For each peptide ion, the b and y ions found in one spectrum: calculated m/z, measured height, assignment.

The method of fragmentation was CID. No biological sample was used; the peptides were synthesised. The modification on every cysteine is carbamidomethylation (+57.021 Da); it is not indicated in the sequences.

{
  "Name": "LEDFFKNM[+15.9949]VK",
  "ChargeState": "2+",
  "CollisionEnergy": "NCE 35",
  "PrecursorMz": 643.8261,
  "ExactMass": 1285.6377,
  "mz_array": [243.134,246.181,318.181,358.161,390.700,391.715,393.217,447.721,465.249,505.229,507.260,521.239,522.763,570.773,587.284,635.354,652.298,782.423,894.436,929.491,1041.471,1044.518,1140.539,1173.561],
  "intensity_array": [31,18,1,31,1,12,37,2,20,12,2,5,83,7,100,98,14,70,20,42,13,85,31,2],
  "assignment": ["b2","y2","y5++","b3","b6++","y6++","y3","b7++","y7++","b4","y4","b8++","y8++","b9++","y9++","y5","b5","y6","b7","y7","b8","y8","b9","y9"]
}

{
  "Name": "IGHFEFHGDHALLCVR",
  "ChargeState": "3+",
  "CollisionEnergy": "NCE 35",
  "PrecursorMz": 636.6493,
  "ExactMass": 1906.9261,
  "mz_array": [308.172,434.218,455.240,520.769,547.302,584.283,589.262,624.781,660.386,662.833,681.323,727.354,731.423,737.865,800.888,868.482,869.418,897.928,1040.531],
  "intensity_array": [12,23,5,23,16,7,26,42,26,14,7,30,23,5,100,14,16,9,9],
  "assignment": ["b3","y3","b4","y9++","y4","b5","b10++","b11++","y5","y11++","b12++","y12++","y6","b13++","y13++","y7","y14++","y15++","y9"]
}

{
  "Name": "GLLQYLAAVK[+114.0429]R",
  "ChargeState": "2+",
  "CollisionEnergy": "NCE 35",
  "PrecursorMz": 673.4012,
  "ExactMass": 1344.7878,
  "mz_array": [284.197,412.255,417.257,467.777,516.325,531.806,575.319,586.345,587.362,588.348,644.890,658.399,688.403,759.440,771.484,830.477,929.545,934.547,1062.605,1171.683,1175.690],
  "intensity_array": [9,5,59,1,64,14,23,4,93,55,5,100,22,32,82,26,25,69,16,11,2],
  "assignment": ["b3","b4","y2","y7++","y3","y8++","b5","b10++","y4","y9++","y10++","y5","b6","b7","y6","b8","b9","y7","y8","b10","y9"]
}

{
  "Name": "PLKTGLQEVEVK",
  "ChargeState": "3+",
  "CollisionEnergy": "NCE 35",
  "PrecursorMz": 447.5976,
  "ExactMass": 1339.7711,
  "mz_array": [147.113,211.144,246.181,302.171,305.700,339.239,366.200,369.729,375.224,422.742,434.250,440.287,451.253,474.292,483.785,497.308,501.777,548.306,565.824,597.840,603.335,610.392,622.366,731.393,738.451,867.493,901.499,966.562,1002.547,1095.604],
  "intensity_array": [15,13,96,1,8,11,4,12,9,8,37,2,2,22,18,6,3,75,71,10,35,12,100,14,6,5,3,2,9,2],
  "assignment": ["y1","b2","y2","y5++","b6++","b3","y6++","b7++","y3","y7++","b8++","b4","y8++","y4","b9++","b5","y9++","b10++","y10++","b11++","y5","b6","y11++","y6","b7","b8","y8","b9","y9","b10"]
}

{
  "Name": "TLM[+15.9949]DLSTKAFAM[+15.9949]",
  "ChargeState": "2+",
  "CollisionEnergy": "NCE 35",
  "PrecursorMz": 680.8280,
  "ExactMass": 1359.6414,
  "mz_array": [215.139,237.090,362.174,384.159,455.196,477.201,489.252,562.786,573.762,583.291,590.285,598.305,630.304,684.339,771.371,778.365,884.455,906.460,977.497,999.482,1124.566,1146.517,1195.603],
  "intensity_array": [2,32,4,16,20,13,3,16,85,26,43,12,6,1,100,6,16,15,25,25,75,20,64],
  "assignment": ["b2","y2","b3","y3","y4","b4","b9++","b10++","y10++","y5","b5","b11++","y11++","y6","y7","b7","y8","b8","b9","y9","b10","y10","b11"]
}

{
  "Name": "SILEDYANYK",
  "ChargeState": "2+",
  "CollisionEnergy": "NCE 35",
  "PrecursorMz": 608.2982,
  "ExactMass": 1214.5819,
  "mz_array": [201.123,310.176,314.207,424.219,443.250,495.256,508.240,558.277,564.782,658.320,721.340,773.346,792.377,902.389,906.420,1015.473,1069.484],
  "intensity_array": [21,8,14,15,12,15,96,9,6,14,6,41,8,54,5,100,3],
  "assignment": ["b2","y2","b3","y3","b4","y4","y8++","b5","y9++","y5","b6","y6","b7","y7","b8","y8","b9"]
}

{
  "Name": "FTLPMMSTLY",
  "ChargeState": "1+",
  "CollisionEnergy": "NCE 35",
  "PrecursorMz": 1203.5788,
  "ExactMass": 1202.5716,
  "mz_array": [590.301,614.285,721.341,808.373,842.379,909.421,955.463,1022.505],
  "intensity_array": [7,2,20,18,100,25,25,100],
  "assignment": ["b5","y5","b6","b7","y7","b8","y8","b9"]
}

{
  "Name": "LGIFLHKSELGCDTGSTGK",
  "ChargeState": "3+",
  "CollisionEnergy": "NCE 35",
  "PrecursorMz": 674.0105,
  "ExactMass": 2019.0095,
  "mz_array": [275.645,284.197,333.159,341.208,392.214,405.255,413.174,431.265,441.685,449.235,498.227,513.293,544.349,550.283,562.748,569.835,598.345,606.264,665.310,678.361,681.408,735.874,738.841,786.398,795.383,809.503,814.909,825.341,858.425,868.917,882.362,896.535,908.949,925.459,937.459,953.970,995.446,1025.578,1124.489,1138.662,1195.683,1211.521],
  "intensity_array": [3,5,2,4,2,2,3,7,2,5,6,4,5,10,3,20,7,9,100,2,8,8,34,7,26,5,6,8,7,40,17,5,5,5,8,6,4,3,3,3,1,3],
  "assignment": ["y6++","b3","y7++","b6++","y4","b7++","y8++","b4","y9++","y5","y10++","b9++","b5","y6","y11++","b10++","b11++","y12++","y7","b12++","b6","b13++","y14++","b14++","y15++","b7","b15++","y8","b16++","y16++","y9","b8","b17++","y17++","b18++","y18++","y10","b9","y11","b10","b11","y12"]
}

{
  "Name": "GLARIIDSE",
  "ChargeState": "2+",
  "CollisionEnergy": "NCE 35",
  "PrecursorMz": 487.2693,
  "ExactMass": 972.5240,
  "mz_array": [148.060,171.113,199.629,235.092,242.150,350.119,370.227,398.251,402.217,413.743,463.203,511.335,576.288,624.419,732.389,739.446,803.426,826.478],
  "intensity_array": [10,4,1,24,1,40,1,7,1,8,7,14,5,100,3,39,13,21],
  "assignment": ["y1","b2","b4++","y2","b3","y3","b7++","b4","y7++","b8++","y4","b5","y5","b6","y6","b7","y7","b8"]
}

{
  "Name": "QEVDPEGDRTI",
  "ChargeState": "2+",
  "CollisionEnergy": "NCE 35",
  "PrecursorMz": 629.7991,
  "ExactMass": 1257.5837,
  "mz_array": [258.108,357.177,389.251,394.201,451.714,472.204,501.249,504.278,561.299,564.252,690.342,787.394,902.421,1001.490],
  "intensity_array": [11,7,11,51,18,9,4,7,36,4,7,100,29,13],
  "assignment": ["b2","b3","y3","y7++","y8++","b4","y9++","y4","y5","b10++","y6","y7","y8","y9"]
}

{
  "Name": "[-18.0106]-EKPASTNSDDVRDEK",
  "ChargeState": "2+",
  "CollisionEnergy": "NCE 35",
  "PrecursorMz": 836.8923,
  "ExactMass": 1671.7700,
  "mz_array": [240.134,276.155,337.187,391.182,408.224,495.256,547.283,596.304,633.284,641.805,646.352,668.802,699.318,710.347,717.329,761.379,763.840,797.379,876.406,912.406,963.438,1027.433,1077.481,1126.501,1178.528,1265.560,1282.602,1336.598,1397.629,1433.650,1526.672],
  "intensity_array": [2,9,1,3,9,4,8,2,12,1,73,2,22,6,100,40,23,3,7,28,13,61,18,4,14,15,5,3,38,5,3],
  "assignment": ["b2","y2","b3","y3","b4","b5","y4","b6","y11++","b12++","y5","y12++","b13++","b7","y13++","y6","b14++","b8","y7","b9","y8","b10","y9","b11","y10","y11","b12","y12","b13","y13","b14"]
}

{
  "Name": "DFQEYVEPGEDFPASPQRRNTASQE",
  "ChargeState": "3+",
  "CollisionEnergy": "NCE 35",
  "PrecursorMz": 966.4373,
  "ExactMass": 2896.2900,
  "mz_array": [391.161,520.204,593.800,637.316,672.834,683.267,721.361,782.336,794.895,805.380,852.408,911.378,916.930,945.440,993.967,1008.431,1058.488,1108.022,1189.554,1254.075,1268.080,1309.522,1311.596,1318.105,1391.639,1456.590],
  "intensity_array": [2,5,2,3,2,7,8,13,8,2,4,20,7,5,100,1,58,43,26,19,2,1,2,1,1,1],
  "assignment": ["b3","b4","y10++","y11++","y12++","b5","y13++","b6","y14++","y7","y15++","b7","y16++","y17++","y18++","b8","y19++","y20++","y21++","y22++","b22++","b11","b23++","y23++","y24++","b12"]
}

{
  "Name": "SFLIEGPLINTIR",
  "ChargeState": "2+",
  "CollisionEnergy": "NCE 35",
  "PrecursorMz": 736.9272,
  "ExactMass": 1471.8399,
  "mz_array": [235.108,288.203,348.192,389.251,461.276,503.294,506.793,563.335,590.318,616.378,619.877,647.340,693.411,729.462,826.515,857.477,883.536,970.561,1012.579,1084.604,1125.663,1185.651,1238.747,1298.735],
  "intensity_array": [6,2,23,5,17,35,3,15,29,7,25,21,2,1,56,5,100,25,78,4,17,2,2,6],
  "assignment": ["b2","y2","b3","y3","b4","y4","y9++","y10++","b5","y5","y11++","b6","y12++","y6","y7","b8","y8","b9","y9","b10","y10","b11","y11","b12"]
}